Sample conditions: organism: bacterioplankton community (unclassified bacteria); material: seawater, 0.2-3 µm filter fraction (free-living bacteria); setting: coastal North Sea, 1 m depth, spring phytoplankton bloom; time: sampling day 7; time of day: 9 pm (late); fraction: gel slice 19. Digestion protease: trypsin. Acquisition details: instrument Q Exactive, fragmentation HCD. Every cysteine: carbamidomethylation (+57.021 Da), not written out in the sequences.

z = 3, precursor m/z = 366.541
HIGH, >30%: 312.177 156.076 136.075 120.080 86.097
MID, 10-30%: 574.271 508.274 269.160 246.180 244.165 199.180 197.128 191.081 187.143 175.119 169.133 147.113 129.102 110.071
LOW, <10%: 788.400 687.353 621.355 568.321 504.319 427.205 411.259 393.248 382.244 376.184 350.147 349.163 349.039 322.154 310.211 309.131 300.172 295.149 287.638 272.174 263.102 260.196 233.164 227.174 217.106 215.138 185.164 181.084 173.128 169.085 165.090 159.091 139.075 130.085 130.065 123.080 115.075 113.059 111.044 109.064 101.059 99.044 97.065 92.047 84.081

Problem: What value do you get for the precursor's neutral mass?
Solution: 1096.601 Da, from (m/z − 1.00728) × 3.

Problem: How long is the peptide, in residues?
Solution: Residues: 9.

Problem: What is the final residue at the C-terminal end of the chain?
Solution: Arginine, written R.

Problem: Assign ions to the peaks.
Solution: 175.12 [y1 +R], 312.18 [y2 +H], 427.21 [y3 +D], 574.27 [y4 +F], 287.64 [y4(2+)], 687.35 [y5 +I], 788.40 [y6 +T], 197.13 [b2 +PV], 310.21 [b3 +I], 411.26 [b4 +T], 295.15 [y2-NH3], 393.25 [b4-H2O], 169.13 [a2], 187.14 [int(IT-CO)], 215.14 [int(IT)], 263.10 [int(FD)], 376.18 [int(IFD)], 86.10 [immonium L/I], 110.07 [immonium H], 120.08 [immonium F]

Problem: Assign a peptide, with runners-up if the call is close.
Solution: PVITIFDHR
Posterior probability: 99%
Other contenders: -

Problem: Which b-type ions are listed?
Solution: b2, b3 and b4.

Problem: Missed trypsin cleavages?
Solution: None were missed.

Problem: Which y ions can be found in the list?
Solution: y1, y2, y3, y4, y5 and y6.